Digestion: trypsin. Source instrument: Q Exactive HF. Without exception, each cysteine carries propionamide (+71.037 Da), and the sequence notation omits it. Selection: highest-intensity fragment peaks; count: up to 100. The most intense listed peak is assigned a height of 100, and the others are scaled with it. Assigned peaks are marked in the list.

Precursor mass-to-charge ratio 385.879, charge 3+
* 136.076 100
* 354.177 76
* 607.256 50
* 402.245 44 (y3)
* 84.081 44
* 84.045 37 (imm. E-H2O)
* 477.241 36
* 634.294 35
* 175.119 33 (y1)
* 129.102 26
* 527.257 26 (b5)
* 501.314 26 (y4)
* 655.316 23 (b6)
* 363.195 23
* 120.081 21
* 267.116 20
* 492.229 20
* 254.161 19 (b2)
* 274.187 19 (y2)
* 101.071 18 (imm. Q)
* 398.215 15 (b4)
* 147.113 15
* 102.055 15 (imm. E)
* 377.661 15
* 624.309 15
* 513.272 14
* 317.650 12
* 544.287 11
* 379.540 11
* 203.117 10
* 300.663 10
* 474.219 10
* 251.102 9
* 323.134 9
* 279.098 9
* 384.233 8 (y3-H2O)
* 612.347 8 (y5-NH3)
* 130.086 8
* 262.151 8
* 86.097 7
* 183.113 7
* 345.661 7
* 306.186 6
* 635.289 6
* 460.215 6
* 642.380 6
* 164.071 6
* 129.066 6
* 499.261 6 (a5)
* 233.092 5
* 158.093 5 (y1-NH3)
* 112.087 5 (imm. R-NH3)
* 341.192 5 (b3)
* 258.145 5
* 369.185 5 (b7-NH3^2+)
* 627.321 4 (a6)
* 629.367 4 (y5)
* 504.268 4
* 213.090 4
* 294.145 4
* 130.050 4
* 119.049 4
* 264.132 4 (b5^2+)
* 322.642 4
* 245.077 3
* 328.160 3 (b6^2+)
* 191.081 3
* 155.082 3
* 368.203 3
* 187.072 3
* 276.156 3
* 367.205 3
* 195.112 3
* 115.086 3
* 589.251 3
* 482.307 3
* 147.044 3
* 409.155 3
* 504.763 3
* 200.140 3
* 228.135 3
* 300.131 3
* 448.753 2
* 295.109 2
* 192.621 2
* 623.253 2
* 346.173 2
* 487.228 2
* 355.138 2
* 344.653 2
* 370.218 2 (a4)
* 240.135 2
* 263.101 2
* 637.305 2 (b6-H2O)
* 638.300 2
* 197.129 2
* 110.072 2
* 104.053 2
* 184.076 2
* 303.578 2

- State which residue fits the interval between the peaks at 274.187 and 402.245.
  With a residue mass of 128.059, glutamine (Q) matches the gap of 128.058.

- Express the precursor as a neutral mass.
  1154.615 Da, calculated as (m/z − 1.00728) × 3.

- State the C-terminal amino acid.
  Arginine, R.

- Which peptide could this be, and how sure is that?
  #1 RPSGEQVQVR - firm

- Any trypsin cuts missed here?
  None were missed.